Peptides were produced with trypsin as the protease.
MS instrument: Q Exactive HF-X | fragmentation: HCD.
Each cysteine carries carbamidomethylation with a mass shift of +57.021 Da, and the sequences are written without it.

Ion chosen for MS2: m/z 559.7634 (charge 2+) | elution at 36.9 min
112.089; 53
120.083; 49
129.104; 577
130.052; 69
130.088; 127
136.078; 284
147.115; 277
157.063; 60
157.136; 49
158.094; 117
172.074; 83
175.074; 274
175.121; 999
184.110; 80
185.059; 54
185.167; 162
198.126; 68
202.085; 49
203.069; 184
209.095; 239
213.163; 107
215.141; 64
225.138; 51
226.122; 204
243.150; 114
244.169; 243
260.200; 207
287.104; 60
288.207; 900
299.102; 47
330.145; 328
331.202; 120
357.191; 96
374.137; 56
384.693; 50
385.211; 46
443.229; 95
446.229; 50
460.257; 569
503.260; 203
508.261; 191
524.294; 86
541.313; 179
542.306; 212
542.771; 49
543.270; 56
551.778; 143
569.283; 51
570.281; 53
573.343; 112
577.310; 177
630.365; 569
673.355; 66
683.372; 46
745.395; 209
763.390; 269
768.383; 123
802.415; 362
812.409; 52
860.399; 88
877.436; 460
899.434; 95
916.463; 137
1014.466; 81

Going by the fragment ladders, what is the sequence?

A precursor at m/z 559.7634 with charge 2+ means a neutral mass of 1117.512 Da.

The y series is read from the C-terminus and starts from water plus a proton (19.018):
y1 175.121: +156.103 = R
y2 288.207: +113.086 = L/I
y4 460.257: +172.050 = a gap consistent with D + G
y5 573.343: +113.086 = L/I
y6 630.365: +57.022 = G
y7 745.395: +115.030 = D
y8 802.415: +57.020 = G
y9 916.463: +114.048 = N
Final y -> MH+: 202.06 = a gap consistent with D + S

b ions in order from the N-terminus, measured from a proton (1.007):
b2 203.069: +202.062 = a gap consistent with A + M, or D + S
b4 374.137: +171.068 = a gap consistent with G + N

Result: (202.062 Da)NGDGL(172.050 Da)LR, incomplete where a mass is shown. I and L are not distinguished.

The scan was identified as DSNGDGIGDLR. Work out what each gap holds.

Gap 202.062 -> DS (202.059)
Gap 172.050 -> GD (172.048)
Calculated mass 1117.500 Da; observed 1117.512 Da.

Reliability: 99%
Fragment ions: 112.089 imm R-17, 158.094 y_1-17, 172.074 internal NG, 175.074 a_2, 175.121 y_1, 185.059 b_2-18, 202.085 internal SN, 203.069 b_2, 287.104 internal NGD, 288.207 y_2, 299.102 b_3-18, 374.137 b_4, 443.229 y_4-17, 460.257 y_4, 573.343 y_5, 630.365 y_6, 745.395 y_7, 802.415 y_8, 899.434 y_9-17, 916.463 y_9